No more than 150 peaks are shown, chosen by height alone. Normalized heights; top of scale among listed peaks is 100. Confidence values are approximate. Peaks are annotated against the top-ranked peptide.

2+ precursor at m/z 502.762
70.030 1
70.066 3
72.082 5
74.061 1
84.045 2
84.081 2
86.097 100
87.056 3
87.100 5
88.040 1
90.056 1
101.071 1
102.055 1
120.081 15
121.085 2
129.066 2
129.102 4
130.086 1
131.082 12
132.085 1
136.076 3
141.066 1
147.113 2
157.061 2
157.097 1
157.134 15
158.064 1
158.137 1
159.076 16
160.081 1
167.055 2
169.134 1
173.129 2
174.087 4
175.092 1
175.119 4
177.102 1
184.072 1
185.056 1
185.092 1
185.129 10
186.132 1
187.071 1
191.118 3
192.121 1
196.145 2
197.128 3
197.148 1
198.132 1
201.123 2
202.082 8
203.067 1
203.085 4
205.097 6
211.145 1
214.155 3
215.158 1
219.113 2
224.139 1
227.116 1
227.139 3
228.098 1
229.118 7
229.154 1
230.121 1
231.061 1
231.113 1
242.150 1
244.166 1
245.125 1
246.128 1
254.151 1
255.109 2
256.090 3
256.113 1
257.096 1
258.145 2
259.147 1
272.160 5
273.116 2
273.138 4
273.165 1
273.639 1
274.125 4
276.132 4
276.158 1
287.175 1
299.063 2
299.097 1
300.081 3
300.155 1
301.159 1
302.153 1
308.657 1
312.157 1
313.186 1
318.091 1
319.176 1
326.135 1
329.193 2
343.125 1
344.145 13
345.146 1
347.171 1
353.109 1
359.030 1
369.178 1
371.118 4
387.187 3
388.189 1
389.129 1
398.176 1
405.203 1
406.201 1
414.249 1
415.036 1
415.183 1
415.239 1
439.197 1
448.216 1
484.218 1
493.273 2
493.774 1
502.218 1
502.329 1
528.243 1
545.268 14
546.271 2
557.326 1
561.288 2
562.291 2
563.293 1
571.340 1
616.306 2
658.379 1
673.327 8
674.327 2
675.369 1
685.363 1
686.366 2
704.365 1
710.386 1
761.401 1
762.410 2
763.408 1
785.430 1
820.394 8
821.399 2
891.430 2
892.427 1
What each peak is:
70.066 Imm-P
84.045 Imm-E-H2O
86.097 Imm-L/I
87.100 Imm-L/I isotope
101.071 int. GA-CO
102.055 Imm-E
120.081 Imm-F
121.085 Imm-F isotope
129.066 int. GA
157.134 a2
158.137 a2 isotope
175.119 y1
177.102 int. FG-CO
185.129 b2
186.132 b2 isotope
191.118 int. AF-CO
192.121 int. AF-CO isotope
205.097 int. FG
219.113 int. AF
273.138 y5++
273.639 y5++ isotope
276.132 int. AFG
308.657 y6++
347.171 int. AFGA
448.216 y4
528.243 y5-NH3
545.268 y5
546.271 y5 isotope
616.306 y6
673.327 y7
674.327 y7 isotope
820.394 y8
821.399 y8 isotope
891.430 y9
892.427 y9 isotope
Interpretation: LAFGAPGSER
Estimated probability: 99%
Lower-ranked matches: none found
Modifications: none | Formula: C44H69N13O14 | Calculated mass: 1003.5087 Da | Intensity explained: 53% | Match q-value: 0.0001 | From protein: Lipoprotein (MXAN_2563, Q1D991)

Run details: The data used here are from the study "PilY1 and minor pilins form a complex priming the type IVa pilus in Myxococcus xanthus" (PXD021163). The analysed material came from Myxococcus xanthus DK 1622. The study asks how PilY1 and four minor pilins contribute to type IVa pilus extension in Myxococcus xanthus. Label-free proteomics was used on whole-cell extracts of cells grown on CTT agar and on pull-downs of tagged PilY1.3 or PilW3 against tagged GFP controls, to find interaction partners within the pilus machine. Enzyme used for proteolysis: trypsin. MS used: Q Exactive.